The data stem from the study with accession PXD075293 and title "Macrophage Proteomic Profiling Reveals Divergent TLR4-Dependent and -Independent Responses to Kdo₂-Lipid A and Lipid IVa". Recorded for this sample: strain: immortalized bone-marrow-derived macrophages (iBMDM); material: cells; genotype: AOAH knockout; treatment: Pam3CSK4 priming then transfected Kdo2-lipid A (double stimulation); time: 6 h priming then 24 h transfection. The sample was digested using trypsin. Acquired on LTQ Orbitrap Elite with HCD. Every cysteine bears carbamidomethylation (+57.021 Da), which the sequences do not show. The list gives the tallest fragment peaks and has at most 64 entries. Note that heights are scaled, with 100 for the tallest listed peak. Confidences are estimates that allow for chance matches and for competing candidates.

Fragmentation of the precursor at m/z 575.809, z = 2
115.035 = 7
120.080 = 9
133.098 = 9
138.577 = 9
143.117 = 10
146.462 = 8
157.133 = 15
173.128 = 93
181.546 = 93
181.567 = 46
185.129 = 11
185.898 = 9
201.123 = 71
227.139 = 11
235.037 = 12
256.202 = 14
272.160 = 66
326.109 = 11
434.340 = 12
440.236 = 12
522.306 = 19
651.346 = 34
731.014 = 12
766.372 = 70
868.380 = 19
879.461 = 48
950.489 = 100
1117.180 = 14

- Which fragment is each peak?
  [(522.306, "y4"), (651.346, "y5"), (766.372, "y6"), (879.461, "y7"), (440.236, "y7++"), (950.489, "y8"), (201.123, "b2"), (272.160, "b3"), (173.128, "a2"), (157.133, "int. LA-CO"), (185.129, "int. LA"), (120.080, "immonium F")]

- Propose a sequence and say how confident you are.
  SLALDESLFR - firm, 99%

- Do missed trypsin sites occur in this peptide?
  No missed sites.

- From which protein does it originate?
  Polyadenylate-binding protein 2 (Pabpn1, Q8CCS6), residues 225 to 234; it is shared, with other genes numbering 1.

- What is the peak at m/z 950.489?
  m/z 950.489 is labelled y8, which refers to the last 8 residues (ALDESLFR), charge 1+.

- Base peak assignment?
  Ion: y8. m/z: 950.489. Corresponds to the last 8 residues (ALDESLFR), charge 1+.